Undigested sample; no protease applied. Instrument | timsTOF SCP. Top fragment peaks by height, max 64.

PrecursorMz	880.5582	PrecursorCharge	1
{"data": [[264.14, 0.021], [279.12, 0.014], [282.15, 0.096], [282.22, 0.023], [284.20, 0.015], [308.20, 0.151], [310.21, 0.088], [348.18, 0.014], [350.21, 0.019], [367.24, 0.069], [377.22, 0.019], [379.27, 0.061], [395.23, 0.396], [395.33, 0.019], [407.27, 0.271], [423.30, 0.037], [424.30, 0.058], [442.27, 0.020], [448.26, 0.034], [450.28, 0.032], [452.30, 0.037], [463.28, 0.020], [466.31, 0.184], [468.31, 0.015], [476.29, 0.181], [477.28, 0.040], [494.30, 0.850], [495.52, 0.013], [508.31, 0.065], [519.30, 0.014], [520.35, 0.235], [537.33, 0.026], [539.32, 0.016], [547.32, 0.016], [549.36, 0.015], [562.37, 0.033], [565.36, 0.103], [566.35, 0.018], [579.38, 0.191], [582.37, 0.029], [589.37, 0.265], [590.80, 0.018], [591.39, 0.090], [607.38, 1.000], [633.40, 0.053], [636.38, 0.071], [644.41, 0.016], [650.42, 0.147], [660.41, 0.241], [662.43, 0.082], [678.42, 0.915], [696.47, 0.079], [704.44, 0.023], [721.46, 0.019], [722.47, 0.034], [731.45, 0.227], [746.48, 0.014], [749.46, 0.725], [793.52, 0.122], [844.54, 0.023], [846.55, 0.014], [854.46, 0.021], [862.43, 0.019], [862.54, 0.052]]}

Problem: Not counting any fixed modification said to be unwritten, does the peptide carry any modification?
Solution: Negative.

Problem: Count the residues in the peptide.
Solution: A total of 9 residues.

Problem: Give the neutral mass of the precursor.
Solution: The value is 879.551 Da, the product of (m/z − 1.00728) and 1.

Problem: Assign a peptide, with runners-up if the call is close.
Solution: SPPLVLAAL
How sure: near certain

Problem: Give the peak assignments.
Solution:
mz,ion
607.38,b6
678.42,b7
494.30,b5
749.46,b8
395.23,b4
407.27,int. PPLV
589.37,b6-H2O
660.41,b7-H2O
520.35,int. PPLVL
731.45,b8-H2O
579.38,a6
466.31,a5
476.29,b5-H2O
308.20,int. PPL
650.42,a7
793.52,y8
282.15,b3
591.39,int. PPLVLA
310.21,int. PLV
696.47,y7
862.54,precursor-H2O
423.30,int. PLVL
377.22,b4-H2O
721.46,a8
284.20,int. VLA